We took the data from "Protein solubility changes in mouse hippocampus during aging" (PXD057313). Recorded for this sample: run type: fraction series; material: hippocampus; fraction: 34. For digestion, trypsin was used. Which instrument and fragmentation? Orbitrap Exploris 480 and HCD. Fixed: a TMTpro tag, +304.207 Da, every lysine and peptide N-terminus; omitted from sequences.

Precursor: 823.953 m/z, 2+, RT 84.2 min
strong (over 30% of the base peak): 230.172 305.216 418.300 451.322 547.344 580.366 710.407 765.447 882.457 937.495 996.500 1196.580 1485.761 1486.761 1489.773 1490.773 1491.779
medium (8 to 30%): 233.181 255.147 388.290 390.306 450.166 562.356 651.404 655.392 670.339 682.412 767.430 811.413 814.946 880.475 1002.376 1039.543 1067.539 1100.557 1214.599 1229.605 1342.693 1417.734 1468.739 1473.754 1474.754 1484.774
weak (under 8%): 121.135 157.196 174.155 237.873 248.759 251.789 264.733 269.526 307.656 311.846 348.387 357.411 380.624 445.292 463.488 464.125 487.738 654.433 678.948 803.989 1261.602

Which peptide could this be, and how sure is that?
1. LEYGDNAEK 99%

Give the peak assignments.
ion	m/z
whole tag	305.216
a1	390.306
b1	418.300
int. YGDN	450.166
y1	451.322
b2	547.344
y2-H2O	562.356
y2	580.366
y3	651.404
a3	682.412
b3	710.407
y4	765.447
b4	767.430
parent-H2O++	814.946
y5	880.475
b5	882.457
y6	937.495
b6	996.500
a7	1039.543
b7	1067.539
y7	1100.557
b8	1196.580
y8	1229.605

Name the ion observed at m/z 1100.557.
m/z 1100.557 is due to y7, that is, the last 7 residues (YGDNAEK), charge 1+.

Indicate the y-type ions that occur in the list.
y1, y2, y3, y4, y5, y6, y7 and y8.

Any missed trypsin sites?
None present.

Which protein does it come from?
RNA transcription, translation and transport factor protein (RTRAF, Q9CQE8), residues 90 to 98.